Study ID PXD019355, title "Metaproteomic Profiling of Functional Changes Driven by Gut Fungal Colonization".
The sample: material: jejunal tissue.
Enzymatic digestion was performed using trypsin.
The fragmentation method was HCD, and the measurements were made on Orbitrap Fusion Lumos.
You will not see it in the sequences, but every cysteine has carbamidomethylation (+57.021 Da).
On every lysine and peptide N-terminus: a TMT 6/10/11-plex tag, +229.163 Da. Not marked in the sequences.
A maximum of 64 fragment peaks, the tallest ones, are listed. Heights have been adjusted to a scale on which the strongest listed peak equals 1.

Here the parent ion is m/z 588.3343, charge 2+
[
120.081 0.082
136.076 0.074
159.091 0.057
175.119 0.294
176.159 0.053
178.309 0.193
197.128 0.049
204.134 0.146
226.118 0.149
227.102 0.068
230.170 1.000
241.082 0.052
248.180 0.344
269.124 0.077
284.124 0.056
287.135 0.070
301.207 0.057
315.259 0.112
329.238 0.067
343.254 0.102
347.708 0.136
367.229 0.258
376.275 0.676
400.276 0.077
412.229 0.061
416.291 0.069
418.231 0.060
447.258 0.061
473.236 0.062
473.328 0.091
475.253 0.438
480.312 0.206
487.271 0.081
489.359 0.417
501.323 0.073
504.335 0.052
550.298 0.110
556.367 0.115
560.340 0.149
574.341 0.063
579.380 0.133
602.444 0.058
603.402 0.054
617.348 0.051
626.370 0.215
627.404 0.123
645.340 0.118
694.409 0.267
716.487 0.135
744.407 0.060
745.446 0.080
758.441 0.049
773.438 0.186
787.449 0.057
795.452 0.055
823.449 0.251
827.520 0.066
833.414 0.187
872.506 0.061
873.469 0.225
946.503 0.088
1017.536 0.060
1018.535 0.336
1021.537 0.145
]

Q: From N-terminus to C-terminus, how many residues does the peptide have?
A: 8 residues.

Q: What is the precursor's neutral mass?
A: Neutral mass = 2 × (m/z − 1.00728) = 1174.654 Da.

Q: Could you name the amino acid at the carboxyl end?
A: Residue: arginine (R).

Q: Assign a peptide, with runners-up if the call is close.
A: LGPEFVER - confident

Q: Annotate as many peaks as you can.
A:
y(1)	175.119
y(4)	550.298
y(7)	833.414
b(1)	343.254
b(2)	400.276
b(4)	626.370
b(5)	773.438
b(6)	872.506
y(2)-NH3	287.135
a(1)	315.259
a(5)	745.446
immonium F	120.081
cleaved tag	230.170

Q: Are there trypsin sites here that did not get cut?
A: It has none.